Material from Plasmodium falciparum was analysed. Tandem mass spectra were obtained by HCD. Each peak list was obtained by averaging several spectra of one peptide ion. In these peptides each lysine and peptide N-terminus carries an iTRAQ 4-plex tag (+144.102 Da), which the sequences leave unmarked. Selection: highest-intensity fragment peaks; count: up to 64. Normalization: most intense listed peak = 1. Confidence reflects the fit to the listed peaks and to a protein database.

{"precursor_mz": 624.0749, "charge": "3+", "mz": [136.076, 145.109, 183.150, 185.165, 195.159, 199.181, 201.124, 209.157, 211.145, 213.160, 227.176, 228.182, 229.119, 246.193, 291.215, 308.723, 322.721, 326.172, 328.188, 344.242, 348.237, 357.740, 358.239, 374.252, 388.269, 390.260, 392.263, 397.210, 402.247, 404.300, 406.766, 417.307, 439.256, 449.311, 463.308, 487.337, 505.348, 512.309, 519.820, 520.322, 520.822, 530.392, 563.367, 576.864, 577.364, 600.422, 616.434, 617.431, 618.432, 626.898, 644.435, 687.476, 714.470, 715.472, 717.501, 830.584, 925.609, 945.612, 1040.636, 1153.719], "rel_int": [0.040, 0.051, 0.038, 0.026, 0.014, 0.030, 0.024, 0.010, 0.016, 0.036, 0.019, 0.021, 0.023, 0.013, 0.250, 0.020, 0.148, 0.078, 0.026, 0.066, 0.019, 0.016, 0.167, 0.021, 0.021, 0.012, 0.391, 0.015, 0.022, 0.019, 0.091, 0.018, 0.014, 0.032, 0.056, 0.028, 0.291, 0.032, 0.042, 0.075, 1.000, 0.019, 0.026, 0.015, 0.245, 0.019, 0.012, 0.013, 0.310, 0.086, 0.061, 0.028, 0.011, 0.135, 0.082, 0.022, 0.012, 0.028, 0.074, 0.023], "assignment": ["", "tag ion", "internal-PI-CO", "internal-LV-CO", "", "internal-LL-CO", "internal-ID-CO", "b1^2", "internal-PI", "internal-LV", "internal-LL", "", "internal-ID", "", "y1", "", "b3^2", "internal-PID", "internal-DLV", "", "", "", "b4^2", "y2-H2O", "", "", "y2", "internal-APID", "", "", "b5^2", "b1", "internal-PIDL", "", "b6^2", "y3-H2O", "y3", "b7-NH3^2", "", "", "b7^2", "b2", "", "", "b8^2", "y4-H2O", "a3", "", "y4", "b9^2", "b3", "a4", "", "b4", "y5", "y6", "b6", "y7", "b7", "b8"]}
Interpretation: KINAPIDLVLLTK
P(correct): 99%
Theoretical neutral mass: 1869.2028 Da
Share of listed intensity explained: 89%
Bonds covered: 12 of 12
From protein: Pyridoxal 5'-phosphate synthase subunit Pdx1 (pdx1, C6KT50)
Position in protein: 190-202
Species: Plasmodium falciparum
Order taken from the database: none